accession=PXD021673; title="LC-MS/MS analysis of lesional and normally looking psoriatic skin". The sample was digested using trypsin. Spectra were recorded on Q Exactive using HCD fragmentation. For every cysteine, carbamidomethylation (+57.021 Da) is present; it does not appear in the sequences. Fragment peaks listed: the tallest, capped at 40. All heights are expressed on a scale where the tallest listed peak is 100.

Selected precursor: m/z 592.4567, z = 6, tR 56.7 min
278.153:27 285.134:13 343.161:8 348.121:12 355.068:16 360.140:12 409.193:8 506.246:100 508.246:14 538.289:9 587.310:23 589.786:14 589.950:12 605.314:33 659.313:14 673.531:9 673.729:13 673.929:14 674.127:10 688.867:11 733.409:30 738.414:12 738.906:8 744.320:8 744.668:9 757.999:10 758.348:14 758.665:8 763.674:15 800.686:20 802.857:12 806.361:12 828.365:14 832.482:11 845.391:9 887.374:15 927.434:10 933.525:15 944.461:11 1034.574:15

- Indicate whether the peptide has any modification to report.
  No, there is none to report.

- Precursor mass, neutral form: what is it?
  3548.697 Da, from (m/z − 1.00728) × 6.

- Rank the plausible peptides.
    WERPFEVKDTEEEDFHVDQVTTVKVPMMK, probability 99%

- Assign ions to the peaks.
  506.246 (y4), 605.314 (y5), 733.409 (y6), 278.153 (y2), 587.310 (y15+++), 763.674 (b18+++), 1034.574 (y9), 933.525 (y8), 887.374 (b14-NH3++), 828.365 (b6-NH3), 285.134 (internal-FH), 806.361 (b19+++), 360.140 (internal-TEE), 832.482 (y7), 944.461 (b7), 688.867 (y12++), 927.434 (b7-NH3), 538.289 (y14+++), 845.391 (b6), 409.193 (y3), 343.161 (internal-VDQ)

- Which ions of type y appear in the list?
  y2, y3, y4, y5, y6, y7, y8, y9, y12, y14 and y15.

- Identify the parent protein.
  Alpha-1-antitrypsin (SERPINA1, P01009), residues 218 to 246.

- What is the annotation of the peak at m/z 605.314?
  The ion at m/z 605.314 is y5, corresponding to the last 5 residues (VPMMK), charge 1+.